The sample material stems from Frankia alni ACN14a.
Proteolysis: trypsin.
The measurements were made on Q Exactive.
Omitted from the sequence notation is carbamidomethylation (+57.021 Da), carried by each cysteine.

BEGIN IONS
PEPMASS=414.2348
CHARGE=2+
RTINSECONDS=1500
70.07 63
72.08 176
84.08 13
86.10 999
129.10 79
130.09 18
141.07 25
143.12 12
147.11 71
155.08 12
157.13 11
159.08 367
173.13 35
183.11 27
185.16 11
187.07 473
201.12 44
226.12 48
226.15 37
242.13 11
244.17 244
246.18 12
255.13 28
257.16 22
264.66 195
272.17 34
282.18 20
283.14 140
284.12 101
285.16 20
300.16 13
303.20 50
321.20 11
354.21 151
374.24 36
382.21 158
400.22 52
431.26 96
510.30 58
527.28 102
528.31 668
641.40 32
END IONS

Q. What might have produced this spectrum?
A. DALPGAGVK (0.99)

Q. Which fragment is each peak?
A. imm. L/I at 86.10, y6 at 528.31, b2 at 187.07, a2 at 159.08, y6++ at 264.66, imm. V at 72.08, internal PGAGV at 382.21, internal PGAG at 283.14, y5 at 431.26, y1-H2O at 129.10, y1 at 147.11, imm. P at 70.07, y3 at 303.20, internal PGA at 226.12, y4 at 374.24, y7 at 641.40, internal GAGV at 285.16, internal ALP at 282.18, y1-NH3 at 130.09, imm. K-NH3 at 84.08, b3 at 300.16, internal PG at 155.08, y2 at 246.18, y7++ at 321.20

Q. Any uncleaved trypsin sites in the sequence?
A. It has none.

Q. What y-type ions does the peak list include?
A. y1, y2, y3, y4, y5, y6 and y7.

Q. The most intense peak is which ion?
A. At m/z 86.10 the ion is imm. L/I, which denotes the immonium ion of leucine or isoleucine.

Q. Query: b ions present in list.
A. b2 and b3.